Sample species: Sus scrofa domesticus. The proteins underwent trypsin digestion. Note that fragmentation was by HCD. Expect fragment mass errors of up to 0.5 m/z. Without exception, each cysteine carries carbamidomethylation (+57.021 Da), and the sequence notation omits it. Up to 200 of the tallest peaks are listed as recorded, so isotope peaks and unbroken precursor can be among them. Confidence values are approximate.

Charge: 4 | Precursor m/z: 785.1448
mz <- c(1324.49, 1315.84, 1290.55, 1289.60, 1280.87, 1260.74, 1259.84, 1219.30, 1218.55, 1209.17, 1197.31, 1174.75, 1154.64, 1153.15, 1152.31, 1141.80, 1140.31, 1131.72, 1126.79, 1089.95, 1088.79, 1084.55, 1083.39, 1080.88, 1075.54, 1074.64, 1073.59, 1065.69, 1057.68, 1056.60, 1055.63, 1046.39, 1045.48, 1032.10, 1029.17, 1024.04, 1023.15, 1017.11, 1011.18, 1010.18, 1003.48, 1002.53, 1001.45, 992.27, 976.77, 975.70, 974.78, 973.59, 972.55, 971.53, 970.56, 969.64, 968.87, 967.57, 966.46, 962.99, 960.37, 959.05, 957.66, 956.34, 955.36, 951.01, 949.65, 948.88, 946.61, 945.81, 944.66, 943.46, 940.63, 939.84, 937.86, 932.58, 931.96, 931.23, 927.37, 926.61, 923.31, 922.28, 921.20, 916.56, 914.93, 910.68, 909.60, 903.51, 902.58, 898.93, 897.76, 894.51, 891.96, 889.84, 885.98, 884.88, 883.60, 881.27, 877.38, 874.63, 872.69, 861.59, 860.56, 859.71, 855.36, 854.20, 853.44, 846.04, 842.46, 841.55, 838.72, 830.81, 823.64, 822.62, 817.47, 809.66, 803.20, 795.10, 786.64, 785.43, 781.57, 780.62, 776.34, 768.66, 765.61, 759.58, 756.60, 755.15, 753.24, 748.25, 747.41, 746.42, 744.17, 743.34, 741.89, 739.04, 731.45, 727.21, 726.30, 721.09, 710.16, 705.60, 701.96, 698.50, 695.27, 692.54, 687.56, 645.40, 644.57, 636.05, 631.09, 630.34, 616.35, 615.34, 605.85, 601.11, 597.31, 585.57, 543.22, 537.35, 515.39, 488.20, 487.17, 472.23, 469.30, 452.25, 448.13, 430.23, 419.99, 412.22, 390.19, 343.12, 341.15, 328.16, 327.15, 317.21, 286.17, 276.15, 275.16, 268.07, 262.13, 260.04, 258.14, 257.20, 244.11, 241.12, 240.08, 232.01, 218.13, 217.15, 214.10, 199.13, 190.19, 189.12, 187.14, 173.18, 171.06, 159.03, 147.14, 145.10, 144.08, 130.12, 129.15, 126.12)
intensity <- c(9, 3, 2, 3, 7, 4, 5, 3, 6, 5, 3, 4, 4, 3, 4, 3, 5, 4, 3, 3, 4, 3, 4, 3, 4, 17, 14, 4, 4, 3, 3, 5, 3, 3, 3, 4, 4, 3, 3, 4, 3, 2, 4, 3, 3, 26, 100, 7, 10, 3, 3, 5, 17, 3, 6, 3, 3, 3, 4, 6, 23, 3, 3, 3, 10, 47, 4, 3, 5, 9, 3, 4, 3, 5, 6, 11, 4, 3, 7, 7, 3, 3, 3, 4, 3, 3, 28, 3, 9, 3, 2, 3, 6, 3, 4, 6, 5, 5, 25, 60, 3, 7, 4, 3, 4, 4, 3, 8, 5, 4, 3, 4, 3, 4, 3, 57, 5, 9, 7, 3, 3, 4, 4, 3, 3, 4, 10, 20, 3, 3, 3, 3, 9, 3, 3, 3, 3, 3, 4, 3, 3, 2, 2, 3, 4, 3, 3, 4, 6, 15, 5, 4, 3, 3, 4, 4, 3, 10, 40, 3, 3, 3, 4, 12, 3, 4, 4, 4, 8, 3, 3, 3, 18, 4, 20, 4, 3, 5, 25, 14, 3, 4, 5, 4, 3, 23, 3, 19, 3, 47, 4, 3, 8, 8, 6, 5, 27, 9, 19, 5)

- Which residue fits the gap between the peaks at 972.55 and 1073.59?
  Gap: 101.04 | Match: threonine (T) | Residue mass: 101.05

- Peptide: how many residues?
  Its length is 27 residues.

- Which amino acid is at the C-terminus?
  It is lysine (K).

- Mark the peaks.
  147.14 y1
275.16 y2
390.19 y3
487.17 y4
615.34 y5
746.42 y6
972.55 y8
1073.59 y9
830.81 y20+++
897.76 y22+++
926.61 y23+++
945.81 y24+++
974.78 y25+++
217.15 b2
448.13 b5
955.36 b25+++
257.20 y2-H2O
258.14 y2-NH3
199.13 b2-H2O
286.17 b3-H2O
1074.64 b19-H2O++
189.12 a2
129.15 y1-H2O or y2-H2O++
430.23 y7++ or b5-H2O
859.71 y21+++ or y7
780.62 parent-H2O++++
488.20 y4 isotope
616.35 y5 isotope
747.41 y6 isotope
973.59 y8 isotope

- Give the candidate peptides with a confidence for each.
  DTSGSISNTDRQKNLCTWTILMKPDQK
Confidence in the match: confident